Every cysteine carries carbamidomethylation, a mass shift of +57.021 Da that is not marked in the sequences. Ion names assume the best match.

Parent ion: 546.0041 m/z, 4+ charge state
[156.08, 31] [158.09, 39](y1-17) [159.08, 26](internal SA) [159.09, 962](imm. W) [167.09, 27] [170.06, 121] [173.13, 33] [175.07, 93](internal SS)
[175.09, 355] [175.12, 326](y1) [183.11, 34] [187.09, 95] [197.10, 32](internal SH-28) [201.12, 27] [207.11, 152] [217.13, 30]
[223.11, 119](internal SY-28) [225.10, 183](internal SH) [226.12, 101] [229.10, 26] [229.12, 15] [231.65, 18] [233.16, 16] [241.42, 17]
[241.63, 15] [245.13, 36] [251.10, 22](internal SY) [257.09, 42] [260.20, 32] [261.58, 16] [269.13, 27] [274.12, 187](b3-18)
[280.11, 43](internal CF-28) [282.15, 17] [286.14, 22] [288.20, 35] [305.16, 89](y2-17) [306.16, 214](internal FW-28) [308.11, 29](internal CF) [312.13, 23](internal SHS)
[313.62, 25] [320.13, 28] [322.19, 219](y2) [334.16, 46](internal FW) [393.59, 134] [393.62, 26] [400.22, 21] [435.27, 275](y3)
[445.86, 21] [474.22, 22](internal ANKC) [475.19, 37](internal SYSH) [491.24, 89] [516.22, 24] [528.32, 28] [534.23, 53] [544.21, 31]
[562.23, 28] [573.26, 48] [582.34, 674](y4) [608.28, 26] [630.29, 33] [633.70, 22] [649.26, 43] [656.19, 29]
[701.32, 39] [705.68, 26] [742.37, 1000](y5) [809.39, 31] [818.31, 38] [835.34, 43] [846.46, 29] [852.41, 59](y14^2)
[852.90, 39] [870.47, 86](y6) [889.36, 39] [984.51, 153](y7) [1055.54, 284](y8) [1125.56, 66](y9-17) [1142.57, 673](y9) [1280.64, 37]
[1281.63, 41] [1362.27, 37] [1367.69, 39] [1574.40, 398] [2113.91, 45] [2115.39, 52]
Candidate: GSFWSSYSHSANKCFIFR
Confidence in the match: 99%
Not ruled out: none found
Mass error: -1.1 ppm; Matched intensity: 67%; Bonds covered: 10 of 17; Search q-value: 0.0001; Source protein: Sm 20.8 (Sm 20.8, P91804); Organism: Schistosoma mansoni

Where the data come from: The sample material stems from Schistosoma mansoni. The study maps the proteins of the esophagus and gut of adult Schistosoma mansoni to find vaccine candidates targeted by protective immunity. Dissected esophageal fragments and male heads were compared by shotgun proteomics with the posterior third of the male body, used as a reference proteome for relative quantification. Conditions of this sample: material: esophageal fragment; time: adult, 45 days after mouse infection. Peptides were generated by digestion with trypsin.